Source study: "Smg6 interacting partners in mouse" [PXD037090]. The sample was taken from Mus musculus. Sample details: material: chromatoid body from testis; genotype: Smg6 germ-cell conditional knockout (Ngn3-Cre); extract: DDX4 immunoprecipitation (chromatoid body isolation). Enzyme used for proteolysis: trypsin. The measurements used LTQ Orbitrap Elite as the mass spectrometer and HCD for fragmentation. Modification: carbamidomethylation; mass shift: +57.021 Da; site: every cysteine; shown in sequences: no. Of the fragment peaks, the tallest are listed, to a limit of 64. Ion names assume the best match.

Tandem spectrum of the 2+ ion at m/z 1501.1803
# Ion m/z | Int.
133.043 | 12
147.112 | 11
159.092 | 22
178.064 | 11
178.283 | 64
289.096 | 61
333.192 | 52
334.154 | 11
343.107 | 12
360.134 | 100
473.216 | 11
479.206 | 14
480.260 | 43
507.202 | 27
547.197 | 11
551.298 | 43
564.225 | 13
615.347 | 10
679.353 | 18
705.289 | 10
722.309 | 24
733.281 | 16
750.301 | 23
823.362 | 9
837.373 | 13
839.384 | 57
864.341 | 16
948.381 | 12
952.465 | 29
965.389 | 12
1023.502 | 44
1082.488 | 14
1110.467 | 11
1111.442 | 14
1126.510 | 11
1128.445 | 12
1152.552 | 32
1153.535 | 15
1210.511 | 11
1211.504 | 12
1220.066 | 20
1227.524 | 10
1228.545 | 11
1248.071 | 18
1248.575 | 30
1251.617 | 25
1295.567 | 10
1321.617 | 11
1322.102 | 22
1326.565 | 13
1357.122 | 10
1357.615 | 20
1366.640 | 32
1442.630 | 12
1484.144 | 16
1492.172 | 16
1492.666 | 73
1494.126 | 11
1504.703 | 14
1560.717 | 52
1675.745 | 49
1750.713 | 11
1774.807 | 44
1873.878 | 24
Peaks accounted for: 133.043 = a_1; 147.112 = y_1; 159.092 = imm(W); 289.096 = b_2; 333.192 = y_2; 334.154 = internal FW; 343.107 = b_3-NH3; 360.134 = b_3; 473.216 = internal ALCQ; 479.206 = a_4; 480.260 = y_3; 507.202 = b_4; 547.197 = b_5-NH3; 551.298 = y_4; 564.225 = b_5; 679.353 = y_5; 722.309 = a_6; 733.281 = b_6-NH3; 750.301 = b_6; 839.384 = y_6; 864.341 = b_7; 952.465 = y_7; 965.389 = b_8; 1023.502 = y_8; 1111.442 = b_9-NH3; 1126.510 = y_19++; 1128.445 = b_9; 1152.552 = y_9; 1210.511 = b_10-NH3; 1227.524 = b_10; 1248.071 = y_21++; 1248.575 = y_21++ iso1; 1251.617 = y_10; 1321.617 = y_22++; 1326.565 = b_23-NH3++; 1357.122 = y_23++; 1357.615 = y_23++ iso1; 1366.640 = y_11; 1492.172 = parent-H2O++; 1492.666 = parent-NH3++; 1560.717 = y_13; 1675.745 = y_14; 1750.713 = b_15; 1774.807 = y_15; 1873.878 = y_16
Call: CQAFGWNTYVVDGHDVEALCQAFWK 99%
Modifications: only the fixed ones
Precursor error: +4.6 ppm
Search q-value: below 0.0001
Protein match: Transketolase-like protein 2 (Tktl2, Q9D4D4)
Location: 208-232
Taxon: Mus musculus
Precursor neutral mass: 3000.346 Da
Order not shown by the fragments: C1-Q2, G13-H14